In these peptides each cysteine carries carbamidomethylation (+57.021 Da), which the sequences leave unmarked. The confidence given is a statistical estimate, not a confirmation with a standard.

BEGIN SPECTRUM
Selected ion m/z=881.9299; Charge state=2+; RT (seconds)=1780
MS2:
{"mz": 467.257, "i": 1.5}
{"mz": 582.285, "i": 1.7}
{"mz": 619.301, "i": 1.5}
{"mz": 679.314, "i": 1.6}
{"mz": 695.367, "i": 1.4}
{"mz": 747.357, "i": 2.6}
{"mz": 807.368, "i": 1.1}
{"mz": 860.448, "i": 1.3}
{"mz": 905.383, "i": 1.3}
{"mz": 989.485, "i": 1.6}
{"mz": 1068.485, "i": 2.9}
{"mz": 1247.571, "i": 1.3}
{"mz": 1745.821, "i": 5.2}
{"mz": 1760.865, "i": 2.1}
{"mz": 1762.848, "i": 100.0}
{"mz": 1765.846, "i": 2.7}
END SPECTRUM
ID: PQIQDINFQCSLGSR - 90%
Modified residues: only the fixed ones
Elemental formula: C74H119N23O25S
Matched intensity: 85%
Bond coverage: 5 of 14
Protein match: Elongation factor 3 (PDIGIT_LOCUS7130, A0A9W4UFS0)
Residues whose order the peaks leave open: P1-Q4, N7-F8, C10-R15
Labelled peaks: b4 (467.257) | b5 (582.285) | y6 (679.314) | b6 (695.367) | y7 (807.368) | y9 (1068.485) | precursor (1762.848)

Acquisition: Sample organism: Periconia digitata. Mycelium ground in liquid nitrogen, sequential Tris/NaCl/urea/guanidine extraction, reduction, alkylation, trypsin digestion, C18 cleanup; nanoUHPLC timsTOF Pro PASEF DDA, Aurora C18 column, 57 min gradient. Conditions of this sample: strain: Y3 (CNCM I-4278); material: mycelium. The sample was digested using trypsin. Instrument of acquisition: timsTOF Pro.